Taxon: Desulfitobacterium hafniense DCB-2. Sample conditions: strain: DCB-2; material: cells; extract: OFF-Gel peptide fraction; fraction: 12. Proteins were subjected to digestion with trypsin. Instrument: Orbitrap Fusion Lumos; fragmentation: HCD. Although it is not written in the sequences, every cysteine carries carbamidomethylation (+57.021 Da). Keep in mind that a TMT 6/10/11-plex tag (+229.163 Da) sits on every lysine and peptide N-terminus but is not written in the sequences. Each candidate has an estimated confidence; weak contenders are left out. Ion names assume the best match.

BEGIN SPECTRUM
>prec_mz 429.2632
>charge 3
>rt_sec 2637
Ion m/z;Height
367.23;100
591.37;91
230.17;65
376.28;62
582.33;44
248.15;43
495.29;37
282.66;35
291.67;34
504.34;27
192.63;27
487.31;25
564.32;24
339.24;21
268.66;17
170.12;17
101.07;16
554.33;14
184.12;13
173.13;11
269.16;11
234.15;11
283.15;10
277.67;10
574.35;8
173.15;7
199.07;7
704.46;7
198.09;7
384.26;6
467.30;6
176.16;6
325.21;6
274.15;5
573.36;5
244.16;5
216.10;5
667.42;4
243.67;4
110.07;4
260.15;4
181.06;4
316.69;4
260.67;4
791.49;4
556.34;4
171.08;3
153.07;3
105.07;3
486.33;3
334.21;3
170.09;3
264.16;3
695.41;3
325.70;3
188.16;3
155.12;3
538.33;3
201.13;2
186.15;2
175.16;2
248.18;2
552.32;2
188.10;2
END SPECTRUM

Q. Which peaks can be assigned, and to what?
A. immonium Q 101.07, immonium H 110.07, internal SI-CO 173.13, b1^2 184.12, internal QS-CO 188.10, internal QS-H2O 198.09, internal SI 201.13, internal QS 216.10, cleaved tag 230.17, y2-NH3^2 244.16, b2^2 248.15, b3-H2O^2 282.66, b3-NH3^2 283.15, b3^2 291.67, a1 339.24, b1 367.23, y1 376.28, a2 467.30, y2-H2O 486.33, y2-NH3 487.31, b2 495.29, y2 504.34, a3 554.33, b3-H2O 564.32, y3-H2O 573.36, y3-NH3 574.35, b3 582.33, y3 591.37, a4 667.42, b4 695.41, y4 704.46, y5 791.49

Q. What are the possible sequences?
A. HQSISQK
Conf.: 99%

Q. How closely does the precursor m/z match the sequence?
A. Calculated m/z: 429.2591; error: +9.5 ppm.

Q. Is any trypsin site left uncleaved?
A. Zero.

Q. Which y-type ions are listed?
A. y1, y2, y3, y4 and y5.